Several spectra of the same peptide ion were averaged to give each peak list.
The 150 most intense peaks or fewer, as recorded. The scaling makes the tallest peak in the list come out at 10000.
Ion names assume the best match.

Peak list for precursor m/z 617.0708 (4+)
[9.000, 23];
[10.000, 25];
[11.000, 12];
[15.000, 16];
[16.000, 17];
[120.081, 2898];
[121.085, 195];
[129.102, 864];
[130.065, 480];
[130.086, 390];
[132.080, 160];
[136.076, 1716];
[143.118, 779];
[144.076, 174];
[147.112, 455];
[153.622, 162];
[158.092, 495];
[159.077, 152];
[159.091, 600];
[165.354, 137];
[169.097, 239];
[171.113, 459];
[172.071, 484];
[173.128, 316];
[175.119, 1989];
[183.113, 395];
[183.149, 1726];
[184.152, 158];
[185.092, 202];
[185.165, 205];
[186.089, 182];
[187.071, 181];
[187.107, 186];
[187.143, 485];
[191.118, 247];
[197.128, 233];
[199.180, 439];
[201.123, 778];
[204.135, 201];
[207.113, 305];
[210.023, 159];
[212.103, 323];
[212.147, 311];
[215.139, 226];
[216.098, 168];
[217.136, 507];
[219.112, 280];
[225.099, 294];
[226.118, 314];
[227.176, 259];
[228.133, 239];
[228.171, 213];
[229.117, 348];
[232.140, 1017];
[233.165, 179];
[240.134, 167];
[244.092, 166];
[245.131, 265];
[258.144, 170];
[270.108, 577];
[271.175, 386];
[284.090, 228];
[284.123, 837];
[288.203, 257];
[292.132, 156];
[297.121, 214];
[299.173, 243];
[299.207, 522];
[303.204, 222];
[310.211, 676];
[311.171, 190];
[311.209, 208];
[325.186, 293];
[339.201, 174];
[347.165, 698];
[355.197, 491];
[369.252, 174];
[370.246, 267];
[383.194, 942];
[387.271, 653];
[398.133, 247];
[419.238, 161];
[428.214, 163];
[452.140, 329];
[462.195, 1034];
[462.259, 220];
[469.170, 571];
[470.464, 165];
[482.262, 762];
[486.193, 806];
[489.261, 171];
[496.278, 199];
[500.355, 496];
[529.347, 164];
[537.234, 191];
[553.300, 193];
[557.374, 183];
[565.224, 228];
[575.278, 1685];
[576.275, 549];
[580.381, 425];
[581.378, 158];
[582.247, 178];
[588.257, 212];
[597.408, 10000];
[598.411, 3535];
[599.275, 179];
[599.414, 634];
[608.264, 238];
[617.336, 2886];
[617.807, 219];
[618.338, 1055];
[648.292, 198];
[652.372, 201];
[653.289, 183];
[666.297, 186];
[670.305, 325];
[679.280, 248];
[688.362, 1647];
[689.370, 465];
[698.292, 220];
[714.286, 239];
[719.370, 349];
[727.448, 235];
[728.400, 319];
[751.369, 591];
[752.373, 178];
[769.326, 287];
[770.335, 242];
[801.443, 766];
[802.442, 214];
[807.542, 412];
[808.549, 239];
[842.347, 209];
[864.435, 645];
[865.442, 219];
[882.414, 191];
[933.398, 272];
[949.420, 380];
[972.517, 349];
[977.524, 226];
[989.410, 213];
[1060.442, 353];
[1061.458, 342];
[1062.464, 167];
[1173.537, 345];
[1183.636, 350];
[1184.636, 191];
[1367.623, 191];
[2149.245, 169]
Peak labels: 175.119 = y1 +R | 288.203 = y2 +L | 387.271 = y3 +V | 500.355 = y4 +L | 597.408 = y5 +P | 299.207 = y5++ | 807.542 = y7 +PL | 172.071 = b2 +NG | 486.193 = b5 +ENA | 599.275 = b6 +L | 158.092 = y1-NH3 | 271.175 = y2-NH3 | 370.246 = y3-NH3 | 580.381 = y5-NH3 | 284.090 = b3-NH3 | 398.133 = b4-NH3 | 469.170 = b5-NH3 | 582.247 = b6-NH3 | 653.289 = b7-NH3 | 144.076 = a2 | 159.077 = internal-GE-CO | 186.089 = internal-NA | 187.071 = internal-GE | 191.118 = internal-AF-CO | 216.098 = internal-EN-CO | 219.112 = internal-AF | 225.099 = internal-SH | 226.118 = internal-QP | 244.092 = internal-EN | 292.132 = internal-YQ | 299.173 = internal-NAL | 310.211 = internal-PLV | 339.201 = internal-QPL | 428.214 = internal-ENAL | 120.081 = immonium F | 136.076 = immonium Y | 121.085 = immonium F M+1 | 311.209 = internal-PLV M+1 | 581.378 = y5-NH3 M+1 | 598.411 = y5 M+1 | 599.414 = y5 M+2 | 808.549 = y7 M+1
Rank 1: NGENALAFYSHYYQPLPLVLR
Estimated probability: 0.99
Theoretical neutral mass: 2464.2539 Da
Protein's organism: Escherichia coli
Order not fixed by the main ion series: N1-G2, E3-A5, A7-Q14, P15-L16

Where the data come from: organism=Escherichia coli. Note that fragmentation was by HCD.